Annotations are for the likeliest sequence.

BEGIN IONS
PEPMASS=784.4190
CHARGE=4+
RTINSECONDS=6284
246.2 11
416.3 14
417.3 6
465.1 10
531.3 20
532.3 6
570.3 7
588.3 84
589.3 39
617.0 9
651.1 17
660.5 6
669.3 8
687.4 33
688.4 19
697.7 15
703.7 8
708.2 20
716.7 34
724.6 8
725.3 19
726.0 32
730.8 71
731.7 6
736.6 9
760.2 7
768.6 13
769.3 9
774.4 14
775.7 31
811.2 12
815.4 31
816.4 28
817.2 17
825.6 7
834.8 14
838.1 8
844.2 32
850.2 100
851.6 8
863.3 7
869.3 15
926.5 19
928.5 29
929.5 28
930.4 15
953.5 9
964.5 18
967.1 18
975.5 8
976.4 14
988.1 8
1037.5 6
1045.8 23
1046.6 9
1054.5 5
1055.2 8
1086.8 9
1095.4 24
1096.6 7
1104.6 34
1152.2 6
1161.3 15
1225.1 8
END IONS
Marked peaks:
y_2+: 246.2
y_4+: 416.3
y_5+: 531.3
y_6+: 588.3
y_7+: 687.4
y_8+: 815.4
y_9+: 928.5
b_10++: 725.3
b_11++: 769.3
b_12++: 825.6
b_13++: 869.3
b_15++: 975.5
b_17++: 1054.5
b_20++: 1225.1
y_6-H2O+: 570.3
b_6-NH3+: 760.2
b_9++ or y_7-H2O+: 669.3
y_5+ isotope: 532.3
y_6+ isotope: 589.3
y_7+ isotope: 688.4
Peptide call: QQIEDYDK(+229.16)SISISNVGTVLQVGDGIAR
Confidence: 0.99
PTMs: a TMT 6/10/11-plex tag on K8
Formula: C132[13C]4H225N36[15N]O47
Error: +0.3 ppm
Explained intensity: 32%
Bond coverage: 13 of 26
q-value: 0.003
Protein match: ATP synthase subunit alpha (atpA, B1X3Y6)
Precursor neutral mass: 3133.647 Da
Order not shown by the fragments: Q1-I10, N14-V15, G16-T17, G24-I25, A26-R27

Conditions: The sample comes from Paulinella chromatophora. Spatial proteomics (LOPIT-DC) of the amoeba Paulinella chromatophora to map protein localisation, including the recently acquired photosynthetic chromatophore organelle. Four independent cultures were lysed and fractionated by differential ultracentrifugation into 10 fractions plus whole cell lysate, which were TMT-labelled and pooled per replicate. Digestion protease: trypsin. Mass spectrometer: Orbitrap Fusion Lumos. Fragmentation method: CID. Fragment m/z values are accurate only to about 0.5.